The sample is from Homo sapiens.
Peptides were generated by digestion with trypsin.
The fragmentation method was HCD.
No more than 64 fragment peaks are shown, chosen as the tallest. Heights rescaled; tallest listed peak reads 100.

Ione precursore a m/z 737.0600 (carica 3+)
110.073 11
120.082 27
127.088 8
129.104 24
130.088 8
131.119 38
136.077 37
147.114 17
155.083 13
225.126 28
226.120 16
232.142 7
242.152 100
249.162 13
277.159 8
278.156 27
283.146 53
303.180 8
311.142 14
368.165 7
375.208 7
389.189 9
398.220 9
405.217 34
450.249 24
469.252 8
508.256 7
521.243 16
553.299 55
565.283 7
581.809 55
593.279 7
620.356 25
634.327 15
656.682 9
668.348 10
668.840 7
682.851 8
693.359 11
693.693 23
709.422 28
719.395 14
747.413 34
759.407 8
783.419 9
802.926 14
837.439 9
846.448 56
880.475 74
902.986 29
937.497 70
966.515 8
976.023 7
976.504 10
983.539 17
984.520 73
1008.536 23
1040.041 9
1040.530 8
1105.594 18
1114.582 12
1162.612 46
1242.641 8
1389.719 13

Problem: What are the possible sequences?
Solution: {"LQYLSSKFQMHVLLNEMK": 0.99}

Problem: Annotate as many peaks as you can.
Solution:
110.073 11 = immonium H
120.082 27 = immonium F
127.088 8 = unknown
129.104 24 = y1-H2O
130.088 8 = y1-NH3
131.119 38 = unknown
136.077 37 = immonium Y
147.114 17 = y1
155.083 13 = unknown
225.126 28 = b2-NH3
226.120 16 = unknown
232.142 7 = unknown
242.152 100 = b2
249.162 13 = internal YL-CO
277.159 8 = internal YL
278.156 27 = y2
283.146 53 = unknown
303.180 8 = unknown
311.142 14 = unknown
368.165 7 = unknown
375.208 7 = unknown
389.189 9 = y3-H2O
398.220 9 = unknown
405.217 34 = b3
450.249 24 = unknown
469.252 8 = unknown
508.256 7 = unknown
521.243 16 = y4
553.299 55 = unknown
565.283 7 = unknown
581.809 55 = unknown
593.279 7 = unknown
620.356 25 = unknown
634.327 15 = y5
656.682 9 = y16³⁺
668.348 10 = unknown
668.840 7 = unknown
682.851 8 = unknown
693.359 11 = unknown
693.693 23 = unknown
709.422 28 = unknown
719.395 14 = unknown
747.413 34 = y6
759.407 8 = y12²⁺
783.419 9 = unknown
802.926 14 = y13²⁺
837.439 9 = y14-H2O²⁺
846.448 56 = y14²⁺
880.475 74 = unknown
902.986 29 = y15²⁺
937.497 70 = unknown
966.515 8 = b16²⁺
976.023 7 = unknown
976.504 10 = unknown
983.539 17 = y8
984.520 73 = y16²⁺
1008.536 23 = unknown
1040.041 9 = y17-NH3²⁺
1040.530 8 = unknown
1105.594 18 = unknown
1114.582 12 = y9
1162.612 46 = unknown
1242.641 8 = y10
1389.719 13 = y11